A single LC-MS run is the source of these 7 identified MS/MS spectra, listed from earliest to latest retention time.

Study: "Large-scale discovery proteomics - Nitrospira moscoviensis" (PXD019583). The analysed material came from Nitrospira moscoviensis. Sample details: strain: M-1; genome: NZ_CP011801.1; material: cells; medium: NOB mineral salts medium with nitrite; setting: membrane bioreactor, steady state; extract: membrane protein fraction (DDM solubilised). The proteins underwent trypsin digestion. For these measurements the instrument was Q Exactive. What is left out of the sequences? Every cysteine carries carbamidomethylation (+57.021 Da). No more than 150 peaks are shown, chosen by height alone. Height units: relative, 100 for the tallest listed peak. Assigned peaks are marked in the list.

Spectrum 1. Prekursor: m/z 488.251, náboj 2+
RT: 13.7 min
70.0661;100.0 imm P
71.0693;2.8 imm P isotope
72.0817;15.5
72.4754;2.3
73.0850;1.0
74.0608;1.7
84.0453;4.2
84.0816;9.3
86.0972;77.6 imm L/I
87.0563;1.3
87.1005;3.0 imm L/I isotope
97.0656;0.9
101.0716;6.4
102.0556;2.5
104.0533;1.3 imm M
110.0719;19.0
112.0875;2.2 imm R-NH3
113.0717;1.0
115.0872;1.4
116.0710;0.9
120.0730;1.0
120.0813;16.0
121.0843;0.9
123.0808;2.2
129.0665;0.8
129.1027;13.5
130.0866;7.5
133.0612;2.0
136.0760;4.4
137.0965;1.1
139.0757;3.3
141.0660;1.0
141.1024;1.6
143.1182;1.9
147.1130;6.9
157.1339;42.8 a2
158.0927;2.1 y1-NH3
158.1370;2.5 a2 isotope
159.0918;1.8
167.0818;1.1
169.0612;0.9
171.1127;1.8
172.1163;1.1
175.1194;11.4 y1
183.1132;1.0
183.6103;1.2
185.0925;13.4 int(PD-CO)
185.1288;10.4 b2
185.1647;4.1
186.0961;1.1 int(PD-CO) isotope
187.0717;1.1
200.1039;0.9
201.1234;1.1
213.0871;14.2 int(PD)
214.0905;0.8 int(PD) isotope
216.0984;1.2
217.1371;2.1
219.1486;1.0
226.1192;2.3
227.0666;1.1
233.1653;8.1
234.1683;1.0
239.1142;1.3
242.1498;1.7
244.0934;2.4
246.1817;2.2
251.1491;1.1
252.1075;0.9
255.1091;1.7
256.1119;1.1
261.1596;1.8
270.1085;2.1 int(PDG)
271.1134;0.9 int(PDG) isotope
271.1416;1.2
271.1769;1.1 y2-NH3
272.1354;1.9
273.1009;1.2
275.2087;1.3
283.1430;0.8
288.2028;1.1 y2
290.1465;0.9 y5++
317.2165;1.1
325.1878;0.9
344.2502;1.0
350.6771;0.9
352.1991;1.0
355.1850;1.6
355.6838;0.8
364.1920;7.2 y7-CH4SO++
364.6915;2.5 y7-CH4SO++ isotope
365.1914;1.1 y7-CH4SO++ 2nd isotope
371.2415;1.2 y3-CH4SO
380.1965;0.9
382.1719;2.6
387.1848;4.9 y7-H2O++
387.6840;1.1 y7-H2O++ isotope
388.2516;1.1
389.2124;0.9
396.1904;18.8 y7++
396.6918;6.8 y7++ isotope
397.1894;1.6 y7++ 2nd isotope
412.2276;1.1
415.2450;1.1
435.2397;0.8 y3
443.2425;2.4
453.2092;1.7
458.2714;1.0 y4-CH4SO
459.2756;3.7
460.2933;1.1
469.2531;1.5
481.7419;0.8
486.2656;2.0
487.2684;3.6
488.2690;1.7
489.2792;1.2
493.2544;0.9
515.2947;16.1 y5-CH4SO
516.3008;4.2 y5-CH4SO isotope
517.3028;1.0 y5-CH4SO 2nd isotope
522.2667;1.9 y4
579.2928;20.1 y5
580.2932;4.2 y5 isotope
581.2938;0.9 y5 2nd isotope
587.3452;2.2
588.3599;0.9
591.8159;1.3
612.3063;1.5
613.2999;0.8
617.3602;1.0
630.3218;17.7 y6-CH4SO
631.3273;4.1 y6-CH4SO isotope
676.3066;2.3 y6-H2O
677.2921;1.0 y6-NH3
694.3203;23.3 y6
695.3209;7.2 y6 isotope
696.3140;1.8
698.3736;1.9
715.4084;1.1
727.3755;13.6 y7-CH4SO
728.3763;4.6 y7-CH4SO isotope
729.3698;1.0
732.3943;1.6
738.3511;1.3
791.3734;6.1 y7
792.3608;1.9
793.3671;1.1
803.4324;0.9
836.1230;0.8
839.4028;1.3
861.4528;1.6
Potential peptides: {"ALPDGSM[Oxidation]IR": "secure, 99%"}
Protein: Multidrug efflux system protein (NITMOv2_0025, A0A0K2G6J6) | Precursor neutral mass: 974.487 Da | Stretches of unproven order: A1-L2

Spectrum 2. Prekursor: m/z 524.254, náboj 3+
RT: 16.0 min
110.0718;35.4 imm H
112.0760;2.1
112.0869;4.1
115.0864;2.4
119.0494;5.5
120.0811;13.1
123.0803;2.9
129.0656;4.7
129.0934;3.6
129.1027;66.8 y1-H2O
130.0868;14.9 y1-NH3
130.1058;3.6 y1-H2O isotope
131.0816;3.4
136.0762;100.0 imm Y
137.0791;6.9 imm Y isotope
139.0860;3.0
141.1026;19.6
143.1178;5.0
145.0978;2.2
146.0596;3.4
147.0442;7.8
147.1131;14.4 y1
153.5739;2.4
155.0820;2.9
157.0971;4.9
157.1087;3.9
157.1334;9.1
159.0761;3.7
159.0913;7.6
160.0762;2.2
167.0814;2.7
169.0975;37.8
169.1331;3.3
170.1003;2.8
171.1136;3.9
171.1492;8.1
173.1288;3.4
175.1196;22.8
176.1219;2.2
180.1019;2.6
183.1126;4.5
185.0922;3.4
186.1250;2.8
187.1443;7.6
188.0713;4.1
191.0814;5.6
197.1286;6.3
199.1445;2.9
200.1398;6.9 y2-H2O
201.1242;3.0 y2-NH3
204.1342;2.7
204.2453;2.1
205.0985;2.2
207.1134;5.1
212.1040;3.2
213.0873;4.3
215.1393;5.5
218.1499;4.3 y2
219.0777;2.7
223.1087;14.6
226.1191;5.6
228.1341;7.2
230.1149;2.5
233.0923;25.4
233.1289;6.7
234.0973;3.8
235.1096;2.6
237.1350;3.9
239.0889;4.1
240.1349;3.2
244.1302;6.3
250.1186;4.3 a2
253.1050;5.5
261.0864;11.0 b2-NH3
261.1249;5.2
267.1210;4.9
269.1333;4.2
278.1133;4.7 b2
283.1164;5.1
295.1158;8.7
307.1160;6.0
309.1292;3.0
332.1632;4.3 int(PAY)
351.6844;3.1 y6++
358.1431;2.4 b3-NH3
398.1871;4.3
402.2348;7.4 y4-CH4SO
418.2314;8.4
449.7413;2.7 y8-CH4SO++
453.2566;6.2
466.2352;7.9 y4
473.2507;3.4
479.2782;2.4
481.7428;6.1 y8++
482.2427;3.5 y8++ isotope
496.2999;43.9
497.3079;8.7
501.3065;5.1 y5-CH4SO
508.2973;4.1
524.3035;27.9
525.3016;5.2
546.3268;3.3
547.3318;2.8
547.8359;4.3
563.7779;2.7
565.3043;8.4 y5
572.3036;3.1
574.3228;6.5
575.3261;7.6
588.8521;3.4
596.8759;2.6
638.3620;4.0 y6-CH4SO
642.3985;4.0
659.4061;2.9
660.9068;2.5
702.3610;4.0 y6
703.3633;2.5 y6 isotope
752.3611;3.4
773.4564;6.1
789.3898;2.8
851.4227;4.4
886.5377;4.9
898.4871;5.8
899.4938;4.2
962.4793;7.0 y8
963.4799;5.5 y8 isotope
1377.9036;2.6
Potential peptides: {"YNPAYPYHVTM[Oxidation]AK": "secure, 99%"}
Precursor neutral mass: 1569.740 Da | Stretches of unproven order: Y1-N2, P3-Y5, P6-Y7, T10-M11
Probably co-isolated: VDKQTIINIKGVDK [z=3] - 418.2314: y4 | 546.3268: y5 | 572.3036: b5 | 659.4061: y6 | 773.4564: y7 | 886.5377: y8

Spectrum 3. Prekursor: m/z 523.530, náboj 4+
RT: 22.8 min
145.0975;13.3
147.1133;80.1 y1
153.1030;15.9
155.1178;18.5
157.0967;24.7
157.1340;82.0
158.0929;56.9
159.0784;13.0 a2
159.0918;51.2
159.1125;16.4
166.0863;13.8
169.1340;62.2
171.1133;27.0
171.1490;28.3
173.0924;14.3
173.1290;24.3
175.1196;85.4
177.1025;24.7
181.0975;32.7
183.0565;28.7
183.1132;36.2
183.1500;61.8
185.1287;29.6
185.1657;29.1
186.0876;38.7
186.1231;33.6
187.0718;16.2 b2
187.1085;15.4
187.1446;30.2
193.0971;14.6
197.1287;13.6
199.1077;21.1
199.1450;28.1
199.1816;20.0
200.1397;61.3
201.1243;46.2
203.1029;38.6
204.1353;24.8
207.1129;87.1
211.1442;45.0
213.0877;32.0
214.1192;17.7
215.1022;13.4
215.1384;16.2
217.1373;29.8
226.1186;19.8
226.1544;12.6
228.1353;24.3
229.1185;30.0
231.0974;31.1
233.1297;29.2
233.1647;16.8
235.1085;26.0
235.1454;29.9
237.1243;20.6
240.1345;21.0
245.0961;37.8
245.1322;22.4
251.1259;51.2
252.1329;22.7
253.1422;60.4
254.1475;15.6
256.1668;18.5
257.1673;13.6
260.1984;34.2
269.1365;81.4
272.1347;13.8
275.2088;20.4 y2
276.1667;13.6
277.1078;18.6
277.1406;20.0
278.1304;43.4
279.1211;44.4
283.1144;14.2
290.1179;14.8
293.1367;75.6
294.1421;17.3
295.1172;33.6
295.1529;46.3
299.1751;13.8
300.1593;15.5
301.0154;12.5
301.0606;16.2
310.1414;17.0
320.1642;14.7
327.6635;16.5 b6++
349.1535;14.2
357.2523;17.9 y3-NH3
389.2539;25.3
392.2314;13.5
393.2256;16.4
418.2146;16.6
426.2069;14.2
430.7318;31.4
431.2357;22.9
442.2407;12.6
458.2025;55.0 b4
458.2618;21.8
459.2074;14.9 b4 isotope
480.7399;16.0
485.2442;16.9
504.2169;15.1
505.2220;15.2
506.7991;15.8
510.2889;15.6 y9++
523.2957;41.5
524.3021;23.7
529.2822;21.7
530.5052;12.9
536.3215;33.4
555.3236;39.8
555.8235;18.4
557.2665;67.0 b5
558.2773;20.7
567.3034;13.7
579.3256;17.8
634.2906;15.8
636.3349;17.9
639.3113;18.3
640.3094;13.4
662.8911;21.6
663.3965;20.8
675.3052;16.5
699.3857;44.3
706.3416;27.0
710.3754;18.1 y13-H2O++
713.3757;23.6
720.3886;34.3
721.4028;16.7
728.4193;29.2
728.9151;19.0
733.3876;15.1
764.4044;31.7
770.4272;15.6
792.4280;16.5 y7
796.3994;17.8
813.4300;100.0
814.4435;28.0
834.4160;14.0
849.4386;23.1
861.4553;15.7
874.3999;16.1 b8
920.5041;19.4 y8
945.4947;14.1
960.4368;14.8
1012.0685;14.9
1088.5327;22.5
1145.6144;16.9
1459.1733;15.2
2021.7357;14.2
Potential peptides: {"ADRDVPYGVVVQVM[Oxidation]DGVKK": "probable, 90%"}
Protein: Biopolymer transport protein ExbD (exbD, A0A0K2GGM3) | Precursor neutral mass: 2090.091 Da | Stretches of unproven order: A1-D2, R3-D4, Y7-G8, V13-V17

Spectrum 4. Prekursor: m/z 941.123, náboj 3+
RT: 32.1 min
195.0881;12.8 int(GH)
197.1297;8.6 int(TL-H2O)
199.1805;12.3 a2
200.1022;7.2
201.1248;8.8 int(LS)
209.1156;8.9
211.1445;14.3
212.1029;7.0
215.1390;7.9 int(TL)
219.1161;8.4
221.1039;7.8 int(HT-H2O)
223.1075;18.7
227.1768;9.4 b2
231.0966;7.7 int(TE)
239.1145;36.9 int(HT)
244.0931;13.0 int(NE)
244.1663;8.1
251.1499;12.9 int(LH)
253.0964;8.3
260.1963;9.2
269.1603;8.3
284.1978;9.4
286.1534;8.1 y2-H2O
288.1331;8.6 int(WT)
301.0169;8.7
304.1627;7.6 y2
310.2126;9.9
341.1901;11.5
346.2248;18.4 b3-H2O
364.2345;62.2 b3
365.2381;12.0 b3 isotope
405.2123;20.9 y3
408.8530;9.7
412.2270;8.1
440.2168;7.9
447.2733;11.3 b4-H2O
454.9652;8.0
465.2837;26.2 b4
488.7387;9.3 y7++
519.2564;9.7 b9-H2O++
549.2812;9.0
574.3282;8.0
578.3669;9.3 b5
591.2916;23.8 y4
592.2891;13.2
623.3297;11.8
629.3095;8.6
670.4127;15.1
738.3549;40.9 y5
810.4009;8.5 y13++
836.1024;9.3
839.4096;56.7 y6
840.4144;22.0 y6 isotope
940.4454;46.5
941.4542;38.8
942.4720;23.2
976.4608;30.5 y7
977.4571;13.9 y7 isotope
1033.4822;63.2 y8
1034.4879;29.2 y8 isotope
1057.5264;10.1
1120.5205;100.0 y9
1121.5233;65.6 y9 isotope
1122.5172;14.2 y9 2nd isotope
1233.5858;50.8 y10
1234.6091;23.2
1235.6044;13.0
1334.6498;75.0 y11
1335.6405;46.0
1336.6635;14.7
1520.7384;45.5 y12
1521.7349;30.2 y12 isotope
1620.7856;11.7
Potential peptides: {"LLHTLM[Oxidation]NESM[Oxidation]VWTLSGHTFWTER": "secure, 99%"}
Protein: Plastocyanin-like domain-containing protein (NITMOv2_3660, A0A0K2GHG0) | Precursor neutral mass: 2820.347 Da | Stretches of unproven order: M6-M10, E22-R23

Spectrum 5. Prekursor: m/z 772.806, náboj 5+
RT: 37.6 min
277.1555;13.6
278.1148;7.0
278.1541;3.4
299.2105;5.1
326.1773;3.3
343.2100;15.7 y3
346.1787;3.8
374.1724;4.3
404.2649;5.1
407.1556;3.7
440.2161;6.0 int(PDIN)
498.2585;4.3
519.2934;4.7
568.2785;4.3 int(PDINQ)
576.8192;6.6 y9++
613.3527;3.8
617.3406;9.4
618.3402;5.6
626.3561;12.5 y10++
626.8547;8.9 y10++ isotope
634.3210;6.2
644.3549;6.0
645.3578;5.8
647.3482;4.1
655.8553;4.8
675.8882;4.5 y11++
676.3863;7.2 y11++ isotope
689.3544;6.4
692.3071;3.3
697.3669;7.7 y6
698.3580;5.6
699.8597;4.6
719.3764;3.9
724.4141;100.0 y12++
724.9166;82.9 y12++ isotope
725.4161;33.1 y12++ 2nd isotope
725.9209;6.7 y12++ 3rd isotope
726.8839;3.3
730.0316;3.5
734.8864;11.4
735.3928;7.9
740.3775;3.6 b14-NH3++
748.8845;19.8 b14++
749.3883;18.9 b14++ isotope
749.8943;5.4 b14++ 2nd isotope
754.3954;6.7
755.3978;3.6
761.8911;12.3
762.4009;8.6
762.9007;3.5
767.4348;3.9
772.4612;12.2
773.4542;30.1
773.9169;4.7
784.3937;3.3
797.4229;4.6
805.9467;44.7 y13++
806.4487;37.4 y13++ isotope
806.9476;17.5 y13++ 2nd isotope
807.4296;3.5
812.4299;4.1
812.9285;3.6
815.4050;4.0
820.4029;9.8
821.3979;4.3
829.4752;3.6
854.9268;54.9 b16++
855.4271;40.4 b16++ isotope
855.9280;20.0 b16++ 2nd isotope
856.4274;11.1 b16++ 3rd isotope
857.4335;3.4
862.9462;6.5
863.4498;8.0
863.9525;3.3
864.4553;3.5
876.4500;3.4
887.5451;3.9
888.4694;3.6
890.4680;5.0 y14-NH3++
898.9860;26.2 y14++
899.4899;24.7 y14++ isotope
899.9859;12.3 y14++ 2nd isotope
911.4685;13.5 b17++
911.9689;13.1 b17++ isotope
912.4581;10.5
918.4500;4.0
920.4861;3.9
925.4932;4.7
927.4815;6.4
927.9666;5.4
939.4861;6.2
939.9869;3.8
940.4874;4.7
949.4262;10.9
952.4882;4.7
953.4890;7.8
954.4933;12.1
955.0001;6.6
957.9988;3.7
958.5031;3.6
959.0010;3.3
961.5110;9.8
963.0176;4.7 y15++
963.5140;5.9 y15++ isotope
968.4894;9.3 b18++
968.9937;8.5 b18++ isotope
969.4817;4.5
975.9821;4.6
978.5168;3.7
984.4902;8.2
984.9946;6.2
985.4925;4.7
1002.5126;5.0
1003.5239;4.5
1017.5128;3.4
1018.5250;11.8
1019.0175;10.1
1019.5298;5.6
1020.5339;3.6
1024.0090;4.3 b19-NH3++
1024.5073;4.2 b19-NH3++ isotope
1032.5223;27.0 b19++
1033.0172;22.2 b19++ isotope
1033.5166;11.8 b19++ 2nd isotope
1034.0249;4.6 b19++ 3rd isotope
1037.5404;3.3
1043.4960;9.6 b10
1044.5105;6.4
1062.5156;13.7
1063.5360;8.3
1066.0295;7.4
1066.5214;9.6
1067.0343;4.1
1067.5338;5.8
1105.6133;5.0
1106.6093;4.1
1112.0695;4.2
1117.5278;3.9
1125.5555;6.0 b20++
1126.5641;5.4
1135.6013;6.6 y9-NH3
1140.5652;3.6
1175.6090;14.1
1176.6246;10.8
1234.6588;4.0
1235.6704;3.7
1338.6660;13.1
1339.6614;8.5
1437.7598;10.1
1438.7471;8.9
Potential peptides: {"ADGRGWATLDRPTVPDINQWYPVVWLRPQEPAR": "probable, 90%"}
Protein: TPM domain-containing protein (NITMOv2_3680, A0A0K2GHH3) | Precursor neutral mass: 3858.994 Da | Stretches of unproven order: A1-D10, R11-V14, P15-D16, W25-R27, P28-E30, P31-R33

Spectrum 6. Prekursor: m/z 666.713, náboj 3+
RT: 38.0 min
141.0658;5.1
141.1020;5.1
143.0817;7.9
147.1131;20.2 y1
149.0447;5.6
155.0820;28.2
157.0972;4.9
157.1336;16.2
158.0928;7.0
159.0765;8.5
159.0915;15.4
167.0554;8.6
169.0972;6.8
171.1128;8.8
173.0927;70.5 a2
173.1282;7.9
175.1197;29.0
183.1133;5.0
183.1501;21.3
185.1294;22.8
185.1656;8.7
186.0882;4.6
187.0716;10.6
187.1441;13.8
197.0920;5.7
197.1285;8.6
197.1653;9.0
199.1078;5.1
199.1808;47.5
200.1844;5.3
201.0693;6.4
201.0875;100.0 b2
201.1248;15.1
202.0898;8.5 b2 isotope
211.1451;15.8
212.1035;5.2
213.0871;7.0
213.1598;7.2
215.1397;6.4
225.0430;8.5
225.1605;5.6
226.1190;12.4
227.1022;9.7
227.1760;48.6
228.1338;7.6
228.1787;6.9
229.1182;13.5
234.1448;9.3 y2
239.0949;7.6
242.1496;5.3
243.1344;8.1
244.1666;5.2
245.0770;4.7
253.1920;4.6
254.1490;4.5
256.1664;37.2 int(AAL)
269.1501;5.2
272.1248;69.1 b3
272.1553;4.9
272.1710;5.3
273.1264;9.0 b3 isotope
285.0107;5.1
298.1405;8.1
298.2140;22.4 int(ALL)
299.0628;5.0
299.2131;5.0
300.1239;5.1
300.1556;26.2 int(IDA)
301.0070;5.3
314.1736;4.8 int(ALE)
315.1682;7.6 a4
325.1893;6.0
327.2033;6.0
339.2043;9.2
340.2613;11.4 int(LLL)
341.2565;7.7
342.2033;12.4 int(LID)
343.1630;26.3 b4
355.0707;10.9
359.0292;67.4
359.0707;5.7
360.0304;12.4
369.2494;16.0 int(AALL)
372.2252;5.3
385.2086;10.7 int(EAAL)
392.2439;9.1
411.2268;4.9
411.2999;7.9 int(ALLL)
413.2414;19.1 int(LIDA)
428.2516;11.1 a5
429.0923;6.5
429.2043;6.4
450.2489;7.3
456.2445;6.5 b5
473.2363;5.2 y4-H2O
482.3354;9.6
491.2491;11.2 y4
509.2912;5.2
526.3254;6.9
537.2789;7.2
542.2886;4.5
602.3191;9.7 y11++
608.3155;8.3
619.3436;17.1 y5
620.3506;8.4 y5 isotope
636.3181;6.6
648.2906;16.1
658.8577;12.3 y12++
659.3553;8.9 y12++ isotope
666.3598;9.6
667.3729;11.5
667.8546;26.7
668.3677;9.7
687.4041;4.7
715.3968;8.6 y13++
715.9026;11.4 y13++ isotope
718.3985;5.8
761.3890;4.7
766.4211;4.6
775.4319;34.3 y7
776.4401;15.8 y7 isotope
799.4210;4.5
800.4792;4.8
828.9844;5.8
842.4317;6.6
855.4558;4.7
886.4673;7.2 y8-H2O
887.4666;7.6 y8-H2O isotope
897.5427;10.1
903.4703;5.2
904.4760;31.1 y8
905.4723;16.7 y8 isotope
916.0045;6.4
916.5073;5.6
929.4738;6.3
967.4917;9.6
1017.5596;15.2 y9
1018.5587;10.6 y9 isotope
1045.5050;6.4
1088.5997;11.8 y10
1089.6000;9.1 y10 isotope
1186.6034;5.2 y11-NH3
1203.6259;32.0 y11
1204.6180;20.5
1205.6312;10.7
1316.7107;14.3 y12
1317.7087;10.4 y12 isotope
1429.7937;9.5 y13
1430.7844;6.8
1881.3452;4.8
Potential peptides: {"AEAALLLIDALEGVKEQSK": "secure, 99%"}
Protein: sulfate adenylyltransferase (cysNC, A0A0K2G723) | Precursor neutral mass: 1997.117 Da | Stretches of unproven order: A1-E2, G13-V14, E16-Q17

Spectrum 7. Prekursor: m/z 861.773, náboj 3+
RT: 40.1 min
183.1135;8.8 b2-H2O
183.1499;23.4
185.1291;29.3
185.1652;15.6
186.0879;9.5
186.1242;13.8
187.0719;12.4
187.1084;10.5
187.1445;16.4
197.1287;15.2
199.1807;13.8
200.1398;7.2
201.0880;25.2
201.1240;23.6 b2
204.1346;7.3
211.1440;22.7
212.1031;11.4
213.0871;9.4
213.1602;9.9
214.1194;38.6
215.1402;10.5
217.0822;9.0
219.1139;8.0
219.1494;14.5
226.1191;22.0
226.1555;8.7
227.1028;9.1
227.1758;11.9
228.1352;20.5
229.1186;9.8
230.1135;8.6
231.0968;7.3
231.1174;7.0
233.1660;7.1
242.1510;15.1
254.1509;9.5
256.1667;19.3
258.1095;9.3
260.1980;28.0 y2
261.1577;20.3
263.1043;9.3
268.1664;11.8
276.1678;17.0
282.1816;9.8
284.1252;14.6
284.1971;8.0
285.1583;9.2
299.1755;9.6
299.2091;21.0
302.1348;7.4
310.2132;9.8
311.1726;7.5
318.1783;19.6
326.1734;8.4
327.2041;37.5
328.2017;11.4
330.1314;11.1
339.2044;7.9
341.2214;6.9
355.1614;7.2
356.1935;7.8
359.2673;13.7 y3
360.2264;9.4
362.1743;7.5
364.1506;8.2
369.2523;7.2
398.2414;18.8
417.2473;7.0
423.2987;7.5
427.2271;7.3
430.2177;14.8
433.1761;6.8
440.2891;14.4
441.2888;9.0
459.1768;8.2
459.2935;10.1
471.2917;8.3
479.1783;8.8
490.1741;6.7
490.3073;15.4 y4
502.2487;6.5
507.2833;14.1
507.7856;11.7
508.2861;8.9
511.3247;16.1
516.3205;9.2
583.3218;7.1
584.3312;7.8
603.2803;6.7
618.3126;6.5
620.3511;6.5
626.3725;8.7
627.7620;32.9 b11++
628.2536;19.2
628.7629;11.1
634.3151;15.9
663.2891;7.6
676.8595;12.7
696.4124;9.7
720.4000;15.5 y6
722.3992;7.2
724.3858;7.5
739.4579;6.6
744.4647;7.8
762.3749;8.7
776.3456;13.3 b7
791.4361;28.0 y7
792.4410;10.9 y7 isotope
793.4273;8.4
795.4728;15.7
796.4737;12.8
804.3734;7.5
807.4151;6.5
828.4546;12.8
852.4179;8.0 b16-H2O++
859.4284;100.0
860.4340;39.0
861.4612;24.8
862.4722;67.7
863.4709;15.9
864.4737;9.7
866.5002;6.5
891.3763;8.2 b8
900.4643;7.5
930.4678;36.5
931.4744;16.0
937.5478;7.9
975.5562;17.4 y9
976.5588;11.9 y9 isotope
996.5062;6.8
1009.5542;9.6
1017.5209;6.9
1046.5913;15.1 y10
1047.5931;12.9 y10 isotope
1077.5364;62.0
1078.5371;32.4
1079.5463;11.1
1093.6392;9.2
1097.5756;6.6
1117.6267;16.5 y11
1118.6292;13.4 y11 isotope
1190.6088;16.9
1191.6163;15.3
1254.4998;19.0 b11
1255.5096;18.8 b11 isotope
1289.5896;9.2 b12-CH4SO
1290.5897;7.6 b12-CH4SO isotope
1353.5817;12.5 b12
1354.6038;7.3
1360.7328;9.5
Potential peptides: {"LSHM[Oxidation]GYADTFDVIAALAATEMVLK": "secure, 99%"}
Protein: Serine-glyoxylate transaminase (sgaA, A0A0K2GGS4) | Precursor neutral mass: 2582.297 Da | Stretches of unproven order: L1-S2, H3-A7, T9-D11, L16-A17, T19-E20, L23-K24